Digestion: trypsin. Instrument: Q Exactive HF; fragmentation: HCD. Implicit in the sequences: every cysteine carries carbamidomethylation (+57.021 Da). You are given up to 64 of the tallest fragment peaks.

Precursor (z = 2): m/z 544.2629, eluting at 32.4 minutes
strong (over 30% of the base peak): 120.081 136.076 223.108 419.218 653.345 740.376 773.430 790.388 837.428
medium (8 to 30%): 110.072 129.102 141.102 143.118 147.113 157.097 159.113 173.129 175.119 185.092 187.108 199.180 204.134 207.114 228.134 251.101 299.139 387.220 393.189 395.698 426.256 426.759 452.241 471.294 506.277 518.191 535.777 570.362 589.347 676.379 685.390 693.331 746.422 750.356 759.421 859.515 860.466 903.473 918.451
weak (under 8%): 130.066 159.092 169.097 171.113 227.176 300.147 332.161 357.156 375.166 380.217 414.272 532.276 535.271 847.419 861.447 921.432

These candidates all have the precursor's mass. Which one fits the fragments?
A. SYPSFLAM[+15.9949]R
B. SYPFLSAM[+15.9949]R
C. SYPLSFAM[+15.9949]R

SYPSFLAM[+15.9949]R, candidate A. Matched b and y fragment ions: 8 for A, 6 for B and 6 for C.

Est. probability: 99%
Peak annotations:
ion	m/z
imm(F)	120.081
imm(Y)	136.076
int. PS-CO	157.097
y1	175.119
int. PS	185.092
a2	223.108
b2	251.101
int. PSF	332.161
y7-CH4SO²⁺	387.220
y3	393.189
y7²⁺	419.218
y4	506.277
y5-CH4SO	589.347
y5	653.345
y6-CH4SO	676.379
y6	740.376
y7-CH4SO	773.430
y7	837.428